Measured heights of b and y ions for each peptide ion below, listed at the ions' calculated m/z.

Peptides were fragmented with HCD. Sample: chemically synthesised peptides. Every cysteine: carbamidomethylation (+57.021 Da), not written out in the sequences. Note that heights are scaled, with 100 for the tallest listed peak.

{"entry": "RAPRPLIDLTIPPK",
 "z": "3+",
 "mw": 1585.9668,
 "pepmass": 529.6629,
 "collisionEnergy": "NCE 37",
 "mass_to_charge": [147.113, 171.113, 244.166, 341.218, 460.277, 516.819, 553.845, 567.343, 623.885, 783.461],
 "rel_int": [33, 11, 51, 65, 65, 15, 12, 100, 44, 5],
 "ion": ["y1", "y3^2", "y2", "y3", "b8^2", "b9^2", "y10^2", "b10^2", "b11^2", "y7"]}

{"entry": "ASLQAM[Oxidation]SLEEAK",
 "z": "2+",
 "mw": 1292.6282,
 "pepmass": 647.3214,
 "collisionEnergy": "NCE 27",
 "mass_to_charge": [147.113, 159.076, 218.150, 272.160, 347.193, 400.219, 471.256, 476.235, 511.745, 568.287, 589.319, 611.803, 618.292, 676.351, 823.387, 894.424, 1022.482, 1135.566],
 "rel_int": [22, 14, 16, 5, 10, 17, 9, 20, 21, 72, 12, 7, 10, 30, 50, 100, 44, 10],
 "ion": ["y1", "b2", "y2", "b3", "y3", "b4", "b5", "y4", "y9^2", "y10^2", "y5", "y11^2", "b6", "y6", "y7", "y8", "y9", "y10"]}

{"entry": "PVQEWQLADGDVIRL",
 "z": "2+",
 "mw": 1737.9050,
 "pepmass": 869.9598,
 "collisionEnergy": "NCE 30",
 "mass_to_charge": [132.102, 197.128, 288.203, 325.187, 401.287, 454.230, 500.355, 615.382, 640.309, 643.349, 672.404, 768.367, 771.899, 787.431, 804.412, 858.468, 881.452, 952.489, 971.552, 1067.516, 1099.611, 1239.564, 1285.690, 1414.733, 1542.791, 1641.859],
 "rel_int": [1, 45, 20, 100, 13, 94, 37, 5, 28, 1, 89, 27, 4, 50, 5, 99, 13, 5, 84, 3, 65, 2, 62, 34, 18, 3],
 "ion": ["y1", "b2", "y2", "b3", "y3", "b4", "y4", "y5", "b5", "y11^2", "y6", "b6", "y13^2", "y7", "b14^2", "y8", "b7", "b8", "y9", "b9", "y10", "b11", "y11", "y12", "y13", "y14"]}

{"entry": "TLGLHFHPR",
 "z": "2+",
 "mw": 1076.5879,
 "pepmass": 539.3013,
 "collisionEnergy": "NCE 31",
 "mass_to_charge": [175.119, 215.139, 272.172, 347.183, 403.725, 409.231, 432.235, 488.777, 556.299, 693.358, 863.464],
 "rel_int": [41, 21, 63, 71, 13, 19, 100, 13, 61, 81, 79],
 "ion": ["y1", "b2", "y2", "y5^2", "y6^2", "y3", "y7^2", "y8^2", "y4", "y5", "y7"]}

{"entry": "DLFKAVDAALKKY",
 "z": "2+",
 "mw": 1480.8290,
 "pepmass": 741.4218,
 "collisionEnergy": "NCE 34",
 "mass_to_charge": [182.081, 229.118, 310.176, 376.187, 395.211, 430.729, 438.271, 466.248, 504.282, 551.355, 553.832, 575.319, 622.392, 627.366, 650.885, 674.387, 683.908, 693.429, 789.414, 808.456, 860.451, 907.525, 931.488, 978.562, 1044.572, 1106.657, 1172.667, 1253.725],
 "rel_int": [2, 64, 100, 19, 1, 2, 33, 1, 7, 8, 15, 32, 5, 17, 13, 14, 4, 12, 11, 12, 7, 13, 13, 27, 10, 12, 5, 5],
 "ion": ["y1", "b2", "y2", "b3", "b7^2", "b8^2", "y3", "b9^2", "b4", "y4", "y10^2", "b5", "y5", "y11^2", "b12^2", "b6", "y12^2", "y6", "b7", "y7", "b8", "y8", "b9", "y9", "b10", "y10", "b11", "y11"]}

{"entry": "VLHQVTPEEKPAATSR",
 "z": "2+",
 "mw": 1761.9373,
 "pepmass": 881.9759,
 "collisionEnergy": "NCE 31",
 "mass_to_charge": [350.219, 478.277, 577.346, 602.326, 678.393, 707.370, 730.421, 775.900, 832.442, 1085.559, 1186.606, 1285.675, 1413.733],
 "rel_int": [42, 50, 40, 17, 32, 6, 9, 98, 17, 100, 80, 44, 21],
 "ion": ["b3", "b4", "b5", "y6", "b6", "y13^2", "y7", "y14^2", "y15^2", "y10", "y11", "y12", "y13"]}